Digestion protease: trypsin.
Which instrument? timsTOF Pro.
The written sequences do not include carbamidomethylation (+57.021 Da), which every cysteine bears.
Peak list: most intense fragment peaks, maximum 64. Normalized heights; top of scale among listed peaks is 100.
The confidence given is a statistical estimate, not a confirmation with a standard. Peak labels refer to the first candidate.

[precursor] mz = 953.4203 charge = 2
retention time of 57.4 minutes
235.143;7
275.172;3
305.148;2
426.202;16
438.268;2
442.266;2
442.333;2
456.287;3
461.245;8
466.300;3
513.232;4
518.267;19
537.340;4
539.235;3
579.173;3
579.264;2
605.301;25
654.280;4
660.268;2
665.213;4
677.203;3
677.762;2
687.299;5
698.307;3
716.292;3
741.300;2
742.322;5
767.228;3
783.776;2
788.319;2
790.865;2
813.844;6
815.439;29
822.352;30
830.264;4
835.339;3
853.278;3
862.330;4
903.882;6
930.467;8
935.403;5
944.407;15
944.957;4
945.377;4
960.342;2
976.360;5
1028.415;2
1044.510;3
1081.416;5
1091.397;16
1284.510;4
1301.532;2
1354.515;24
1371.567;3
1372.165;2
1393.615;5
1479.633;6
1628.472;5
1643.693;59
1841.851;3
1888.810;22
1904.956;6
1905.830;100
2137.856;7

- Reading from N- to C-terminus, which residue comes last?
  Residue: lysine (K).

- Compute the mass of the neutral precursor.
  1904.826 Da, which is the difference m/z − 1.00728 multiplied by 2.

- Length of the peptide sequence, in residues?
  Number of residues: 16.

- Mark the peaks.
  275.172 [y2], 461.245 [y3], 518.267 [y4], 605.301 [y5], 815.439 [y7], 930.467 [y8], 1044.510 [y9], 1393.615 [y12], 1643.693 [y14], 822.352 [y14++], 903.882 [y15++], 426.202 [b3], 513.232 [b4], 862.330 [b7], 976.360 [b8], 1091.397 [b9], 1301.532 [b11], 813.844 [y14-NH3++], 1284.510 [b11-NH3], 235.143 [a2], 944.407 [parent-H2O++], 1905.830 [parent]

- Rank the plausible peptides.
  VYYSSDM(+15.99)NDPLSGWQK
Confidence: very high, 99%
Competing matches: none found

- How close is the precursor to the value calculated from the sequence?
  Theoretical m/z 953.4198; mass error +0.5 ppm.

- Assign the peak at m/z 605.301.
  The ion at m/z 605.301 is y5, corresponding to the last 5 residues (SGWQK), charge 1+.